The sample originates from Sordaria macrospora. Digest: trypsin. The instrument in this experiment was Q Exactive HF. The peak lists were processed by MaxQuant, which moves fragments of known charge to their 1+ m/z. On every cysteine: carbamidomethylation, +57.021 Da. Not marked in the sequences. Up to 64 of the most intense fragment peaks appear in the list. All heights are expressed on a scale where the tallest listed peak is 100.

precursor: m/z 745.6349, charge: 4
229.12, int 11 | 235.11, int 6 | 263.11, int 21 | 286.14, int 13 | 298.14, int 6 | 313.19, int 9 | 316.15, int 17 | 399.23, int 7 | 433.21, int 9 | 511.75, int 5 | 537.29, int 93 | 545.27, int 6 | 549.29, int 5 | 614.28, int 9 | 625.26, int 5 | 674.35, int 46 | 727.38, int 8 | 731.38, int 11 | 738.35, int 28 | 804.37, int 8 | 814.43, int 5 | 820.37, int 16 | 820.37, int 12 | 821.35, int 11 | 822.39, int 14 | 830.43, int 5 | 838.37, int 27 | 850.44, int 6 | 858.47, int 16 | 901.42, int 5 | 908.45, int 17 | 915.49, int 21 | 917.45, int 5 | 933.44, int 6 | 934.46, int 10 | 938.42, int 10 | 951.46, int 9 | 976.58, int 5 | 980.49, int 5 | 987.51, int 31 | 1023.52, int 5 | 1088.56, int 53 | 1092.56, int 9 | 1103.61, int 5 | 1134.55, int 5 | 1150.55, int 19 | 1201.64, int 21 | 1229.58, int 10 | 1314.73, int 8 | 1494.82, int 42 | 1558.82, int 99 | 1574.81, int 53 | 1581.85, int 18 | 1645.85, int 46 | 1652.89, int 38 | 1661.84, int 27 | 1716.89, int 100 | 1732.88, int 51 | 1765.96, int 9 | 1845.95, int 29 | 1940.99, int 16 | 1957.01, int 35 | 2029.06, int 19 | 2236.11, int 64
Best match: VM(diox)LGFGNSLAQIASPM(ox)LLTELAHPQHR - 0.85
PTMs: dioxidation on M2 and oxidation on M16; Elemental formula: C130H211N37O39S2; Calculated mass: 2978.5106 Da; Mass error: -0.0 ppm; Share of listed intensity explained: 61%; Bond coverage: 16 of 26; Observed mass: 2978.510 Da; Order not shown by the fragments: V1-M2, L3-G4, F5-S8, A10-Q11, L21-A22, P24-R27
Ions assigned: 235.11 [a2] | 263.11 [b2] | 313.19 [internal-LAQ] | 433.21 [b4] | 537.29 [y4] | 674.35 [y5] | 731.38 [y12 2+] | 814.43 [y14-H2O 2+] | 820.37 [b8-H2O] | 821.35 [b8-NH3] | 838.37 [b8] | 858.47 [y7] | 915.49 [y16 2+] | 933.44 [b9-H2O] | 951.46 [b9] | 987.51 [y8] | 1088.56 [y9] | 1150.55 [b11] | 1201.64 [y10] | 1314.73 [y11] | 1494.82 [y13-CH4SO] | 1558.82 [y13] | 1581.85 [y14-CH4SO] | 1645.85 [y14] | 1652.89 [y15-CH4SO] | 1716.89 [y15] | 1765.96 [y16-CH4SO] | 1940.99 [y17-NH3] | 2029.06 [y18]